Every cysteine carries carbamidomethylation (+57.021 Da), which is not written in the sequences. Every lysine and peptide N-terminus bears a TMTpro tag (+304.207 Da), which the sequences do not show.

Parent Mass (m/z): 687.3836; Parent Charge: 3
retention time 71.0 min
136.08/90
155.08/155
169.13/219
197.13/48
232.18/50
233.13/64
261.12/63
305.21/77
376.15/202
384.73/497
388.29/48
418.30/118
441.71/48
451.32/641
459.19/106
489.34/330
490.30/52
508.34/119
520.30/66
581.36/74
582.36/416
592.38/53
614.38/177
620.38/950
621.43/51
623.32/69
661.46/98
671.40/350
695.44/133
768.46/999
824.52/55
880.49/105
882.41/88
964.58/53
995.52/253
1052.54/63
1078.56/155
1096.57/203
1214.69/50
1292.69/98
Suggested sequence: LAMPYDTPVPGYK
Conf.: 99%
Close rivals: -
Calculated mass: 2059.1309 Da; Intensity explained: 79%; Bonds covered: 10 of 12; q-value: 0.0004; Observed mass: 2059.129 Da
Annotated peaks:
136.08/90 [immonium Y]
155.08/155 [internal-PG]
169.13/219 [internal-PV-CO]
197.13/48 [internal-PV]
232.18/50 [unknown]
233.13/64 [internal-PY-CO]
261.12/63 [internal-PY]
305.21/77 [intact tag]
376.15/202 [internal-PYD]
384.73/497 [y4++]
388.29/48 [unknown]
418.30/118 [b1]
441.71/48 [unknown]
451.32/641 [y1]
459.19/106 [unknown]
489.34/330 [b2]
490.30/52 [unknown]
508.34/119 [unknown]
520.30/66 [unknown]
581.36/74 [unknown]
582.36/416 [unknown]
592.38/53 [a3]
614.38/177 [y2]
620.38/950 [b3]
621.43/51 [unknown]
623.32/69 [unknown]
661.46/98 [unknown]
671.40/350 [y3]
695.44/133 [unknown]
768.46/999 [y4]
824.52/55 [unknown]
880.49/105 [b5]
882.41/88 [unknown]
964.58/53 [y6]
995.52/253 [b6]
1052.54/63 [unknown]
1078.56/155 [b7-H2O]
1096.57/203 [b7]
1214.69/50 [unknown]
1292.69/98 [b9]

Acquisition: The sample originates from Mus musculus. Sample conditions: extract: streptavidin-enriched biotinylated proteins; fraction: fraction 9. Enzymatic digestion was performed using trypsin. Fragmentation mode: HCD.